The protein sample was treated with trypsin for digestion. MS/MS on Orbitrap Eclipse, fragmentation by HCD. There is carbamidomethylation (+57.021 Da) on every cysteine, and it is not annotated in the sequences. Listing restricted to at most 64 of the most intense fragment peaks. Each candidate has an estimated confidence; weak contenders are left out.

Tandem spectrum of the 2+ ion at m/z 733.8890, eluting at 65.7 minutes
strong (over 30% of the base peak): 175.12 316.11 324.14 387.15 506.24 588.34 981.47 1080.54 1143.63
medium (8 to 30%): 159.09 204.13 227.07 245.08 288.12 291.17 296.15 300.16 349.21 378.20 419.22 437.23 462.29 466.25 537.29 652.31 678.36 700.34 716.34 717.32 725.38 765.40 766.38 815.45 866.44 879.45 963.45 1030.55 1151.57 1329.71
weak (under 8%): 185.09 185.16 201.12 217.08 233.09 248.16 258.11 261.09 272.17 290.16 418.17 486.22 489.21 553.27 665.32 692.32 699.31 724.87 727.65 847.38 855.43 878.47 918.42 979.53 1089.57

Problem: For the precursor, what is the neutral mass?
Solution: The m/z less the proton mass (1.00728), all multiplied by 2, is 1465.763 Da.

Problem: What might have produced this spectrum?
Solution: HWLSQNLPISSGK
Certainty: 0.99

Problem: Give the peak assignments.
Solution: 324.14 = b2+; 588.34 = y6+; 1143.63 = y11+; 296.15 = a2+; 1030.55 = y10+; 879.45 = b7+; 378.20 = y4+; 652.31 = b5+; 766.38 = b6+; 725.38 = parent-NH3++; 1329.71 = y12+; 204.13 = y2+; 159.09 = Imm-W; 419.22 = b3-H2O+; 291.17 = y3+; 815.45 = y8+; 437.23 = b3+; 1089.57 = b9+

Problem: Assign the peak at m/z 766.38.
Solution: m/z 766.38 is identified as b6+, representing the first 6 residues (HWLSQN), charge 1+.